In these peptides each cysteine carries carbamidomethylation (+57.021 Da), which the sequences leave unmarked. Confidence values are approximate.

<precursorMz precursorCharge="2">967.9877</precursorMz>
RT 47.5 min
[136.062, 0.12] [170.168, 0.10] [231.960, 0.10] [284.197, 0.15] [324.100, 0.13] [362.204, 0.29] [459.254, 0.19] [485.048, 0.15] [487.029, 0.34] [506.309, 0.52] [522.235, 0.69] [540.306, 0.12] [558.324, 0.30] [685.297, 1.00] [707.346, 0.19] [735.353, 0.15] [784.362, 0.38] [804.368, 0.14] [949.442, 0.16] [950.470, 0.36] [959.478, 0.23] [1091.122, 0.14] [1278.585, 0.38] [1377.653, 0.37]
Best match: ATTGKVVNNTGQVCTAGTR [uncertain, 60%]
Observed mass: 1933.961 Da
Matched peaks:
949.442 → y9
1278.585 → y12
1377.653 → y13
459.254 → b5
558.324 → b6
707.346 → b14-NH3^2
959.478 → p-NH3^2

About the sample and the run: The sample comes from Staphylococcus aureus. The sample: material: cytoplasmic proteins; method: label-free nanoLC-MS/MS. Digested with trypsin.